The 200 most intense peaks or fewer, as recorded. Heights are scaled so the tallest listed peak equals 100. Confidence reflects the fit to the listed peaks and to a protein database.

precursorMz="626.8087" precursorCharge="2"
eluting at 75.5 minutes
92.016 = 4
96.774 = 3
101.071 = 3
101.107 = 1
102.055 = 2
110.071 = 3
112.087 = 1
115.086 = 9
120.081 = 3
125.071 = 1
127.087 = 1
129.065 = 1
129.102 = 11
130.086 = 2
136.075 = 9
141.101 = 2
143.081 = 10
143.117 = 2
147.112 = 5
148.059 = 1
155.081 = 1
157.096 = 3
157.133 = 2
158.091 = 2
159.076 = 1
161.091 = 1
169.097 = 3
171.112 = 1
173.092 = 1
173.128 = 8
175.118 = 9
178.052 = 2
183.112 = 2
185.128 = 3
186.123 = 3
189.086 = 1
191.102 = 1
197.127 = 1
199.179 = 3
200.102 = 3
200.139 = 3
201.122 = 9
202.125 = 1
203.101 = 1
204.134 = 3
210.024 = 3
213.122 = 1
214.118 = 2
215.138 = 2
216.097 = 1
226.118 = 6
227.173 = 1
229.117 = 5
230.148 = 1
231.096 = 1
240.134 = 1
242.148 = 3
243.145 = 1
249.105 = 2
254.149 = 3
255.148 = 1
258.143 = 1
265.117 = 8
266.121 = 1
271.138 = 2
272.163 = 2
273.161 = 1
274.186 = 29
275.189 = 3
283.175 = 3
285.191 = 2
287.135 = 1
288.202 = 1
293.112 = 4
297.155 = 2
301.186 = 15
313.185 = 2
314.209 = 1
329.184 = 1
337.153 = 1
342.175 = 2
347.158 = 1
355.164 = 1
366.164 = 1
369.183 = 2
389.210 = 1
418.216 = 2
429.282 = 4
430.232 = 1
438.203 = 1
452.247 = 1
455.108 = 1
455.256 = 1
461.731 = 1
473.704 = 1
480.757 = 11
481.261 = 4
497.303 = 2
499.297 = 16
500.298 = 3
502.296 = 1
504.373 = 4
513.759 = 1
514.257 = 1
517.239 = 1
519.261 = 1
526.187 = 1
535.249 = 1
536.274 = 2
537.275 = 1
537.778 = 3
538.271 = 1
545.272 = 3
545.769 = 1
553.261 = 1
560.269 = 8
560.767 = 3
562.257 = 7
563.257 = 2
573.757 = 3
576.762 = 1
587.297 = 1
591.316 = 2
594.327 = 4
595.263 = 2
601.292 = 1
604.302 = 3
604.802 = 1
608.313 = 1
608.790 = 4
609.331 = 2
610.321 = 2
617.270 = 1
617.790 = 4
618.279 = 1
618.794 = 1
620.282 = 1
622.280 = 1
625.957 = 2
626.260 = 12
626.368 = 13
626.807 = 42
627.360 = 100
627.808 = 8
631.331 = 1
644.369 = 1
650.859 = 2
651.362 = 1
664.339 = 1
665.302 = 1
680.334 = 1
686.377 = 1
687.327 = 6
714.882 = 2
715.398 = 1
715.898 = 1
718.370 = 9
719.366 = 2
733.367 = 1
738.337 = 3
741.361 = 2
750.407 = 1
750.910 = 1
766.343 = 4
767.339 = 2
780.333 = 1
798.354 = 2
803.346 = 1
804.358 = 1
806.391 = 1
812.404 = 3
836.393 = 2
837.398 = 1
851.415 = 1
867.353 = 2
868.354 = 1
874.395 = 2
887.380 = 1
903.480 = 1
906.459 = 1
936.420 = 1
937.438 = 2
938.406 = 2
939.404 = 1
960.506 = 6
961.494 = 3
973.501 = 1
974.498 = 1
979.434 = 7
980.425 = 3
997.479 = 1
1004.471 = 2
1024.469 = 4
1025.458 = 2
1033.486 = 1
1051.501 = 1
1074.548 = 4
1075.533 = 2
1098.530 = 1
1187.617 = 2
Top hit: YEGK[Carbamidomethyl]SELDVR
Match probability: 70%
Observed mass: 1251.603 Da
Ion assignments: 626.807 (precursor++) | 274.186 (y2) | 480.757 (y8++) | 718.370 (y6) | 175.118 (y1) | 136.075 (Y immonium) | 265.117 (a2) | 979.434 (b8) | 960.506 (y8) | 481.261 (y8++ M+1) | 293.112 (b2) | 275.189 (y2 M+1) | 102.055 (E immonium) | 536.274 (y9-H2O++) | 158.091 (y1-NH3) | 903.480 (y7) | 452.247 (y7++) | 266.121 (a2 M+1) | 535.249 (b4) | 389.210 (y3) | 517.239 (b4-H2O) | 502.296 (y4) | 622.280 (b5) | 112.087 (R-NH3 immonium)

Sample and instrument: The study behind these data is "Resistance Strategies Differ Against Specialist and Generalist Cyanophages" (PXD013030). Sample conditions: organism: Synechococcus; treatment: cyanophage infection. Protein cleavage by trypsin. The peptide ions were fragmented by HCD; the mass spectrometer was Q Exactive.